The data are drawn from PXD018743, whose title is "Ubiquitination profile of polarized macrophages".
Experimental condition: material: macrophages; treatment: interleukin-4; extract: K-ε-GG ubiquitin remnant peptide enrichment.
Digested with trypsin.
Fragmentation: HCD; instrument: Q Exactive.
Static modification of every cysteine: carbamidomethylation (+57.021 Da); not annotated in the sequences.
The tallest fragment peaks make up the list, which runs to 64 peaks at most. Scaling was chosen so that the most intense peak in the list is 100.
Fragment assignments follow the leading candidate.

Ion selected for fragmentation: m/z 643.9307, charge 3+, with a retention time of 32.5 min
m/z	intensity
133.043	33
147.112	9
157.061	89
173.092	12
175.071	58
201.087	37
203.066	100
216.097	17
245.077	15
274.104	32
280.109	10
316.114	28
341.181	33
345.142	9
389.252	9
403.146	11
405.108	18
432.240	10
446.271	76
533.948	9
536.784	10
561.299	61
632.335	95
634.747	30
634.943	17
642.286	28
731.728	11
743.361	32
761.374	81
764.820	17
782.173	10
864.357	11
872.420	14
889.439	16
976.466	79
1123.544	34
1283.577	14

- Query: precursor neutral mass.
  1928.770 Da [(m/z − 1.00728) × 3].

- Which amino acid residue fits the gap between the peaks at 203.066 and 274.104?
  The gap amounts to 71.038; the matching residue is alanine (A) at residue mass 71.037.

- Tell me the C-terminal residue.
  Residue: lysine (K).

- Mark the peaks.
  133.043: imm C(cam)
147.112: y1
173.092: int(AE-CO)
175.071: a2
201.087: int(AE)
203.066: b2
216.097: int(SQ)
245.077: int(ED)
274.104: b3
316.114: int(DAE)
345.142: int(SQE)
389.252: y2
403.146: b4
405.108: int(DEC)
446.271: y3
561.299: y4
632.335: y5
642.286: y10²⁺
743.361: y6-H2O
761.374: y6
864.357: y14²⁺
872.420: y7-NH3
889.439: y7
976.466: y8
1123.544: y9
1283.577: y10

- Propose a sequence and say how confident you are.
  #1 SDAEDECFSQEADGK(gg)K (confidence 99%)